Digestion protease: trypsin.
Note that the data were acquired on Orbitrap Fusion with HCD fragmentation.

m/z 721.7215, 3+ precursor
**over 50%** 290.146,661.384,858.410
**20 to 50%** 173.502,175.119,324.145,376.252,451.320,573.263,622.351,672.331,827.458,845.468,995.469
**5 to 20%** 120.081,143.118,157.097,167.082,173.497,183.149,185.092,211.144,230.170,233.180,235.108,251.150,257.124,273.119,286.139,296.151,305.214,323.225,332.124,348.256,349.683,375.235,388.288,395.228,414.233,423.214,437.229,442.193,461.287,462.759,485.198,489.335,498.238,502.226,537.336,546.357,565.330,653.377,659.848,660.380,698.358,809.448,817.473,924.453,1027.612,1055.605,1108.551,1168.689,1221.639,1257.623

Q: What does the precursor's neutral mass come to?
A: The calculation (m/z − 1.00728) × 3 returns 2162.143 Da.

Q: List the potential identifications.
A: {"[TMTpro]-AIGDPSPLIHWVAPDDR": "very strong, 99%"}

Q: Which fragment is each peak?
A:
- 175.119: y1
- 290.146: y2
- 502.226: y4
- 573.263: y5
- 672.331: y6
- 858.410: y7
- 995.469: y8
- 498.238: y8(2+)
- 1108.551: y9
- 1221.639: y10
- 659.848: y11(2+)
- 376.252: b1
- 489.335: b2
- 546.357: b3
- 661.384: b4
- 845.468: b6
- 1055.605: b8
- 1168.689: b9
- 653.377: b10(2+)
- 273.119: y2-17
- 485.198: y4-17
- 827.458: b6-18
- 348.256: a1
- 817.473: a6
- 1027.612: a8
- 157.097: PS-28 internal
- 167.082: PS-18 internal
- 183.149: PL-28 internal
- 185.092: PS internal
- 211.144: PL internal
- 251.150: IH internal
- 286.139: IGD internal
- 296.151: HW-28 internal
- 324.145: HW internal
- 395.228: PSPL internal
- 423.214: HWV internal
- 437.229: IHW internal
- 461.287: PLIH internal
- 305.214: cleaved tag

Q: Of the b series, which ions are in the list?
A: b1, b2, b3, b4, b6, b8, b9 and b10.

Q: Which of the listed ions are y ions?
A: y1, y2, y4, y5, y6, y7, y8, y9, y10 and y11.

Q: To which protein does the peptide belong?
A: Leucine-rich repeat and fibronectin type-III domain-containing protein 2 (Lrfn2, Q460M5), residues 312 to 328.